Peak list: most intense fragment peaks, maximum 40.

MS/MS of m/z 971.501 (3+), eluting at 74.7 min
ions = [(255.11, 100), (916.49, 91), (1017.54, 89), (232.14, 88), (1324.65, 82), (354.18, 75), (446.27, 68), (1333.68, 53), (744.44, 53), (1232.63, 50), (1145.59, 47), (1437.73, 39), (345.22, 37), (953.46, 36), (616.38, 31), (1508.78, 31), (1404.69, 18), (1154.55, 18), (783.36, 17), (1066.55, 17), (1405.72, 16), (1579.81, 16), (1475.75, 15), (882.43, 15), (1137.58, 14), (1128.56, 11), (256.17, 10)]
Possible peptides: {"NASVPADRIDDVAIAATSQTGDQGLTLGR": 0.90}
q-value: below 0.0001
Peak labels: 232.14 y2; 345.22 y3; 446.27 y4; 616.38 y6; 744.44 y7; 916.49 y9; 1017.54 y10; 1145.59 y11; 1232.63 y12; 1333.68 y13; 1404.69 y14; 1475.75 y15; 1154.55 b11; 1324.65 b13; 1437.73 b14; 1508.78 b15; 1579.81 b16; 1128.56 y11-NH3; 255.11 b3-H2O; 354.18 b4-H2O; 256.17 AIA internal

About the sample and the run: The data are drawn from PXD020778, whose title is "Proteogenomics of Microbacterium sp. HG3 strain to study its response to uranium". This one is from Microbacterium sp. The sample: strain: HG3. Digested with trypsin. Tandem mass spectra were obtained on Q Exactive HF.